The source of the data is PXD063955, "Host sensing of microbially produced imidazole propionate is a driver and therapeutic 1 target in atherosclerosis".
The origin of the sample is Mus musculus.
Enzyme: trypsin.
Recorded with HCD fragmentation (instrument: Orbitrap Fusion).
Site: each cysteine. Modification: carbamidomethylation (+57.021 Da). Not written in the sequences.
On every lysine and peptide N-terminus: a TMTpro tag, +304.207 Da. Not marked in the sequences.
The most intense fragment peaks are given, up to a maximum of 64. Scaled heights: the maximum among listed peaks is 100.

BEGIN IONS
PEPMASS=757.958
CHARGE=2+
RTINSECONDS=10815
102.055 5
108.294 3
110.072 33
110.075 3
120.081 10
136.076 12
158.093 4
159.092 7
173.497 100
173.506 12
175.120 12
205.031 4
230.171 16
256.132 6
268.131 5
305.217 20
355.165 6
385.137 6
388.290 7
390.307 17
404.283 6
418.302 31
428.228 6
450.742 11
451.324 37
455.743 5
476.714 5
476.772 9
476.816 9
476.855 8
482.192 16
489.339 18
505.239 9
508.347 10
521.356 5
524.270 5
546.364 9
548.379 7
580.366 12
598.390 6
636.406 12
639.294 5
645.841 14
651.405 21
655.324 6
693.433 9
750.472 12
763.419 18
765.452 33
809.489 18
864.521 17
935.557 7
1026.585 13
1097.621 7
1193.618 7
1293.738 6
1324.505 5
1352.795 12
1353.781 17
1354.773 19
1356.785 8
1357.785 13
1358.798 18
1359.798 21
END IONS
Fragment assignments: 451.324 y1, 580.366 y2, 651.405 y3, 750.472 y4, 1026.585 y6, 1097.621 y7, 418.302 b1, 489.339 b2, 636.406 b3, 765.452 b4, 864.521 b5, 935.557 b6, 390.307 a1, 102.055 immonium E, 120.081 immonium F, 305.217 cleaved tag
Possible identities:
* LAFEVAEK [99%]
Formula: C58[13C]14H117N11[15N]4O19
Monoisotopic mass: 1513.9001 Da
Matched intensity: 33%
Bonds covered: 7 of 7
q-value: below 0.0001
Source protein: MICAL-like protein 1 (Micall1, Q8BGT6)
Residues: 65-72
Taxon: Mus musculus
Precursor neutral mass: 1513.901 Da
Residues the ladder does not order: none